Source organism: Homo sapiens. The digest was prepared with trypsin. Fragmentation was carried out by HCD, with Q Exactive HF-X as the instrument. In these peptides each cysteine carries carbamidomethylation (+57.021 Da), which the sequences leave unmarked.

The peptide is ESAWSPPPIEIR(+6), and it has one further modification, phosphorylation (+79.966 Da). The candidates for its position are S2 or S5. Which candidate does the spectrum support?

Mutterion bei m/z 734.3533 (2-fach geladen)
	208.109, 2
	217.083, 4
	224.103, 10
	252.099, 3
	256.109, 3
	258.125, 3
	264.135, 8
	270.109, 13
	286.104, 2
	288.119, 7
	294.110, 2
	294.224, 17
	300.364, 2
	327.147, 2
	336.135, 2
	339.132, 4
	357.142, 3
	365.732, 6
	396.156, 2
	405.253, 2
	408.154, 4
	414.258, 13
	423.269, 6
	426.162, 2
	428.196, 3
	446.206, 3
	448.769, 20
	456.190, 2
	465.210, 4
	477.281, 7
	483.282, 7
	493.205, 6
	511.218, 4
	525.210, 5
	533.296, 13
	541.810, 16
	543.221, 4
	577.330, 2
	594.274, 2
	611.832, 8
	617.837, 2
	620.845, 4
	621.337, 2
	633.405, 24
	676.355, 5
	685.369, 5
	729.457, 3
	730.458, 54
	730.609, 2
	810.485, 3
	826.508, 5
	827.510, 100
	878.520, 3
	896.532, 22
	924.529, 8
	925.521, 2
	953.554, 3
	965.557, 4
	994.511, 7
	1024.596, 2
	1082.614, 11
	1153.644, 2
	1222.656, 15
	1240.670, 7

Judged by b2 at 217.083, b3 at 288.119 and y8 at 994.511, the fit is to S5 and not to S2. Localized to S5: ESAWS(ph)PPPIEIR(+6).

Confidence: secure, 99%
Ion assignments:
y2: 294.224
y3: 423.269
y5: 633.405
y6: 730.458
y6^2: 365.732
y7: 827.510
y7^2: 414.258
y8: 994.511
b2: 217.083
b3: 288.119
y3-H2O: 405.253
y7-NH3: 810.485
y8-H3PO4: 896.532
y8-H3PO4^2: 448.769
y9-H3PO4: 1082.614
y9-H3PO4^2: 541.810
y10-H3PO4: 1153.644
y10-H3PO4^2: 577.330
y11-H3PO4^2: 620.845
b3-H2O: 270.109
b4-H2O: 456.190
b5-H3PO4: 543.221
precursor-H3PO4^2: 685.369
int AW: 258.125